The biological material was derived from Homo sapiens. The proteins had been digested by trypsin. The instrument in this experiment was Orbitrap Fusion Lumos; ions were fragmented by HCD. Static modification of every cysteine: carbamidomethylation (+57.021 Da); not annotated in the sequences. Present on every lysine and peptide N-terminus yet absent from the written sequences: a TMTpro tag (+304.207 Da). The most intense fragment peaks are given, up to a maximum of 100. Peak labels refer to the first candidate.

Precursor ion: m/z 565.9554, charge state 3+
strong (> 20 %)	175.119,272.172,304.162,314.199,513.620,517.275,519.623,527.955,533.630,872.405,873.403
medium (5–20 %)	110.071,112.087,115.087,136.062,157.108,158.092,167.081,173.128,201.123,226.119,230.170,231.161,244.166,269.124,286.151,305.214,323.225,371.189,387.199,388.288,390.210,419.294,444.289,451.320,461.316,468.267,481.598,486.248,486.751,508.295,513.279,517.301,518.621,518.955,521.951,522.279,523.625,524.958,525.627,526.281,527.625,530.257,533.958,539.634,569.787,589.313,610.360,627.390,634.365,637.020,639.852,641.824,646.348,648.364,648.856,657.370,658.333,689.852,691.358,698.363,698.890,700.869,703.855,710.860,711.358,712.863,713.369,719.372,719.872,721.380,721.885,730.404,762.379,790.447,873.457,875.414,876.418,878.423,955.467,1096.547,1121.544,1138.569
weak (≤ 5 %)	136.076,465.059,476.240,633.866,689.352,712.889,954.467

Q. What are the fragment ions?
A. 112.09 R-NH3 immonium; 157.11 y1-H2O; 158.09 y1-NH3; 175.12 y1; 231.16 b1++; 286.15 y2-H2O; 304.16 y2; 305.21 tag ion; 314.20 b3-H3PO4++; 461.32 b1; 486.25 y8++; 486.75 y8++ M+1; 530.26 y4; 627.39 b3-H3PO4; 954.47 y8-NH3

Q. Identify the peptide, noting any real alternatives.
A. RPS[Phospho]PSRTPEER - 99%

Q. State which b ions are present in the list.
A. b1.

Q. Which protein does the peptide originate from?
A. Nuclear factor related to kappa-B-binding protein (NFRKB, Q6P4R8), residues 174 to 184.

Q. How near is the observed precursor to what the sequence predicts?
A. The mass error is +1.1 ppm, as the calculated m/z is 565.9548.

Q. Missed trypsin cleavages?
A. The chain stayed uncut after R6, which makes 1.